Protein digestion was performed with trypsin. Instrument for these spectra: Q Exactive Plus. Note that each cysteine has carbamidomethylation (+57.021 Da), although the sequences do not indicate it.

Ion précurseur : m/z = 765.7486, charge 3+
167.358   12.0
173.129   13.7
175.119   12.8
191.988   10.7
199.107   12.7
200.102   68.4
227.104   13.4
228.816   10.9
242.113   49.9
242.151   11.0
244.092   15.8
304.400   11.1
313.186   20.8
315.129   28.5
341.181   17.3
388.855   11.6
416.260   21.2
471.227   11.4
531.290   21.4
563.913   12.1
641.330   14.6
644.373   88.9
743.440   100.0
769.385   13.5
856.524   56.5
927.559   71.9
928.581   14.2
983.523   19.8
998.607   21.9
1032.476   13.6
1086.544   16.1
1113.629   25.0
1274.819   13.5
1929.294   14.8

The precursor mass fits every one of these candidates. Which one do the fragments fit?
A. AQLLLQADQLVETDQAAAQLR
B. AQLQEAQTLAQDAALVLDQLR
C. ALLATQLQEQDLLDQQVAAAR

(B)
Match counts for b and y ions: 4 for A, 14 for B and 1 for C.

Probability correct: 99%
Matched peaks:
- y1, 175.119
- y3, 416.260
- y4, 531.290
- y5, 644.373
- y6, 743.440
- y7, 856.524
- y8, 927.559
- y9, 998.607
- y10, 1113.629
- b2, 200.102
- b3, 313.186
- b6, 641.330
- b7, 769.385
- b9, 983.523
- int(QL), 242.151
- int(QD), 244.092
- int(AQD), 315.129